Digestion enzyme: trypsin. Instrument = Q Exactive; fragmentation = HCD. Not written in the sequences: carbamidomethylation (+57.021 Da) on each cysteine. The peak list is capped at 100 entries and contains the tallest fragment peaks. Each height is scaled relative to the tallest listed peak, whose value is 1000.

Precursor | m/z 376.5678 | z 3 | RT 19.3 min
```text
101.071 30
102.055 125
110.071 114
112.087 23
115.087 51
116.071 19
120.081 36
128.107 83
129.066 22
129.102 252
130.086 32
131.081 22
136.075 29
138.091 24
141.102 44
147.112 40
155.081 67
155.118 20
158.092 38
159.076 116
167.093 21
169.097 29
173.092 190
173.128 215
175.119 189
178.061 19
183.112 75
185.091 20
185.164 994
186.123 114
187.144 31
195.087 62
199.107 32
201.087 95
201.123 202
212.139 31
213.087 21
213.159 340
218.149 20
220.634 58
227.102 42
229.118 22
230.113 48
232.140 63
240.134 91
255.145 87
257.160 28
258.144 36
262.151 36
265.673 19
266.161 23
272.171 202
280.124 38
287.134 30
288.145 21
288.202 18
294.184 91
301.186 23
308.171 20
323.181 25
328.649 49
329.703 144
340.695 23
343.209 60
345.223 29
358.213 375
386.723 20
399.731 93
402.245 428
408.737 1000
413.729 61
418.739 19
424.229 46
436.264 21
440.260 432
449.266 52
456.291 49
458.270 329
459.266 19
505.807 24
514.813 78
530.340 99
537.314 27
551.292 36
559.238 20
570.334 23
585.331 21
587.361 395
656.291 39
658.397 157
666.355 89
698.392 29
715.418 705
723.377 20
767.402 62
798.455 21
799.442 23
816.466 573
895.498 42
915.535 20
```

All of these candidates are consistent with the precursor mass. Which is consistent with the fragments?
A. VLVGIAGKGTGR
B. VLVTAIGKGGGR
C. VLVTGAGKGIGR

Answer: C

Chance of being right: 99%
Annotation:
* 101.071 = internal GA-28
* 112.087 = immonium R-17
* 129.066 = internal GA
* 131.081 = internal TG-28
* 158.092 = y1-17
* 159.076 = internal TG
* 173.128 = internal VT-28
* 175.119 = y1
* 183.112 = internal VT-18
* 185.164 = a2
* 186.123 = internal GK
* 201.123 = internal VT
* 213.159 = b2
* 230.113 = internal TGA
* 232.140 = y2
* 240.134 = internal VTG-18
* 257.160 = y5-17^2+
* 258.144 = internal VTG
* 265.673 = y5^2+
* 287.134 = internal TGAG
* 294.184 = y6^2+
* 329.703 = y7^2+
* 345.223 = y3
* 358.213 = y8^2+
* 399.731 = y9-18^2+
* 402.245 = y4
* 408.737 = y9^2+
* 449.266 = y10-18^2+
* 458.270 = y10^2+
* 505.807 = y11-18^2+
* 514.813 = y11^2+
* 530.340 = y5
* 570.334 = y6-17
* 587.361 = y6
* 658.397 = y7
* 698.392 = y8-17
* 715.418 = y8
* 798.455 = y9-18
* 799.442 = y9-17
* 816.466 = y9
* 915.535 = y10